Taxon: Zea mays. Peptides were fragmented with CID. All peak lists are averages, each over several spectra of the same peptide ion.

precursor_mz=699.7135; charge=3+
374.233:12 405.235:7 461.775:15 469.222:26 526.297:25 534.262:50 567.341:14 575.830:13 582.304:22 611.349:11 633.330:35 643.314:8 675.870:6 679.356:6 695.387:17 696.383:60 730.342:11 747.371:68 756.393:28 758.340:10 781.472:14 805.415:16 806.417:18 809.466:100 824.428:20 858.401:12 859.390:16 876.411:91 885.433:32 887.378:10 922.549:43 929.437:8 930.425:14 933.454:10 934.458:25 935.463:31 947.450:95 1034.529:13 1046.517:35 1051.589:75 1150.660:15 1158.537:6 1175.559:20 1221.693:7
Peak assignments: [(374.233, "y3"), (534.262, "y4"), (633.330, "y5"), (747.371, "y6"), (876.411, "y7"), (947.450, "y8"), (1046.517, "y9"), (1175.559, "y10"), (935.463, "y16^2"), (567.341, "b5"), (696.383, "b6"), (809.466, "b7"), (405.235, "b7^2"), (922.549, "b8"), (461.775, "b8^2"), (1051.589, "b9"), (526.297, "b9^2"), (1150.660, "b10"), (575.830, "b10^2"), (1221.693, "b11"), (611.349, "b11^2"), (675.870, "b12^2"), (730.342, "y6-NH3"), (858.401, "y7-H2O"), (859.390, "y7-NH3"), (929.437, "y8-H2O"), (930.425, "y8-NH3"), (1158.537, "y10-NH3"), (679.356, "b6-NH3"), (781.472, "a7"), (469.222, "int(PEIE)"), (582.304, "int(PEIEI)"), (695.387, "int(PEIEII)")]
Top hit: KVPEIEIIEVAENVC[Carbamidomethyl]NLK
Posterior probability: 99%
Other possibilities: none
Modifications: carbamidomethylation on C15
Formula: C92H157N23O30S
Theoretical neutral mass: 2096.1187 Da
Intensity explained: 84%
Stretches of unproven order: K1-V2, P3-I5, N16-K18